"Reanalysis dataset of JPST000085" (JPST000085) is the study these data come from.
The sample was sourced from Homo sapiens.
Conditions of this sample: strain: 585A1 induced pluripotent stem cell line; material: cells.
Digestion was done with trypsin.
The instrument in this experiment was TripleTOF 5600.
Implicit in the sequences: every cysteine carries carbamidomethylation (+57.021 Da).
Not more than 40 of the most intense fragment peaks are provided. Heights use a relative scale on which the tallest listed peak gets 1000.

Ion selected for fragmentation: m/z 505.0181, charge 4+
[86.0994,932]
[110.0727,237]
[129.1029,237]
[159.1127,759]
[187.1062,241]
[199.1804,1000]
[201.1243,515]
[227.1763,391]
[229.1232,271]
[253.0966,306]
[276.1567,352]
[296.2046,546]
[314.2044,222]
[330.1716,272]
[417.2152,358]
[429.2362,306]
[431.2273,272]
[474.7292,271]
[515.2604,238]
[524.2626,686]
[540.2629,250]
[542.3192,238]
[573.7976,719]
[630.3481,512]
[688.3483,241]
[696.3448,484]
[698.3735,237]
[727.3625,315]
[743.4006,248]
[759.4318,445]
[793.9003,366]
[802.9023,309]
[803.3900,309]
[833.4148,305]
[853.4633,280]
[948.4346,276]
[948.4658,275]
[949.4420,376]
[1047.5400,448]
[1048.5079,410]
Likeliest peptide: LISVETDIVVDHYKEEK, 0.99
Modified residues: none
Elemental formula: C90H145N21O31
Theoretical neutral mass: 2016.0415 Da
Precursor error: +0.9 ppm
Matched intensity: 52%
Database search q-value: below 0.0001
Peak annotations: 110.0727 Imm-H | 129.1029 y(1)-H2O | 199.1804 a(2) | 201.1243 int IS | 227.1763 b(2) | 253.0966 int DH | 276.1567 y(2) | 314.2044 b(3) | 417.2152 y(6)^2 | 429.2362 int ISVE | 474.7292 y(7)^2 | 515.2604 y(8)-H2O^2 | 524.2626 y(8)^2 | 542.3192 b(5) | 573.7976 y(9)^2 | 696.3448 y(5) | 793.9003 y(13)-H2O^2 | 802.9023 y(13)^2 | 833.4148 y(6) | 853.4633 b(8)-H2O | 948.4346 y(7)